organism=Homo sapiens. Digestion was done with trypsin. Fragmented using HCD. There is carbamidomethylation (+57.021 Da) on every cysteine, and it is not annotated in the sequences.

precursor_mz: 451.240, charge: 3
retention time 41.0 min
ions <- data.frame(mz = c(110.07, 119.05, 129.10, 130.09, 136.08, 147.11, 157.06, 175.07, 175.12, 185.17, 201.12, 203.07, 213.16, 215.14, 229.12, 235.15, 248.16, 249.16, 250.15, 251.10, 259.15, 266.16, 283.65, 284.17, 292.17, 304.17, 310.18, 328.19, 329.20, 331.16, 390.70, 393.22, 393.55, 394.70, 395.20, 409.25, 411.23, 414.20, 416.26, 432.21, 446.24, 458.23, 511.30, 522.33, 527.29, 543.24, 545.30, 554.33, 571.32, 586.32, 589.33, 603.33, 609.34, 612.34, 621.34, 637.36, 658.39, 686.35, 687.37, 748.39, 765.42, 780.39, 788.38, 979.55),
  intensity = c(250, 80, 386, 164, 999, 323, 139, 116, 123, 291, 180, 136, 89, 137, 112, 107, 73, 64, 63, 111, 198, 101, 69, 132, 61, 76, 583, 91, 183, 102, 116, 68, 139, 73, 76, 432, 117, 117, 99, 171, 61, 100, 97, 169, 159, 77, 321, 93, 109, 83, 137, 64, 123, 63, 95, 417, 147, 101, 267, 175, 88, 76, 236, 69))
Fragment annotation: 129.10 [y1-H2O], 130.09 [y1-NH3], 136.08 [imm(Y)], 147.11 [y1], 292.17 [y2-H2O], 310.18 [y2], 328.19 [int(DIV)], 409.25 [y3], 458.23 [int(TLQD)], 522.33 [y4], 554.33 [y9^2], 603.33 [y10-NH3^2], 637.36 [y5], 748.39 [y6-NH3], 765.42 [y6], 979.55 [y8]
Possible sequences:
1) (ac)-SDKTLQDIVYK	90%
Modified residues: acetylation on the N-terminus; Formula: C60H98N14O21; Theoretical neutral mass: 1350.7031 Da; Cleavages seen: 8 of 10; Precursor neutral mass: 1350.698 Da; Stretches of unproven order: S1-D2, T4-L5